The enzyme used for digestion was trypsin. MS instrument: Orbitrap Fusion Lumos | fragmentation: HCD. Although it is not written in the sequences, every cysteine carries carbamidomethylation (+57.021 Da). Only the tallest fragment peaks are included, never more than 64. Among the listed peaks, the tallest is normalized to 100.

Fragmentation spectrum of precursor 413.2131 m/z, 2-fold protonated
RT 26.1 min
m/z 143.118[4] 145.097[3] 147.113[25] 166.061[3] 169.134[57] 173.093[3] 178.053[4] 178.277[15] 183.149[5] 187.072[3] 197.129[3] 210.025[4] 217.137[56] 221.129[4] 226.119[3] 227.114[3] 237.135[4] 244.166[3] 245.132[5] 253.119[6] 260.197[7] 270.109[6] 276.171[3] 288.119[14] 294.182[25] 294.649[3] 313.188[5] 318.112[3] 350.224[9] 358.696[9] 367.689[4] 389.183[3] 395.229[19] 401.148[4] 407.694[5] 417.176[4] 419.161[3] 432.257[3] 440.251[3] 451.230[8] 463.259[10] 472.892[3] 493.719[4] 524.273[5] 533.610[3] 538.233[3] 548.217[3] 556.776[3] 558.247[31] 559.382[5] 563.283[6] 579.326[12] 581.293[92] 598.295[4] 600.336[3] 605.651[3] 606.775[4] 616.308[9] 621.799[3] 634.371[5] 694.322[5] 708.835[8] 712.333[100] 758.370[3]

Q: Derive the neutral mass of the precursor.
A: Computed: 824.412 Da. Method: (m/z − 1.00728) × 2.

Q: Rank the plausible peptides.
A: IMGETFK
Chance of being right: 99%

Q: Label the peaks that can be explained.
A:
712.333	y6
581.293	y5
217.137	a2
147.113	y1
294.182	y2
395.229	y3
288.119	int GET
563.283	y5-18
270.109	int GET-18
245.132	b2
524.273	y4
694.322	y6-18
187.072	int GE
419.161	int MGET
318.112	int MGE
276.171	y2-18

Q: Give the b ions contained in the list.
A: b2.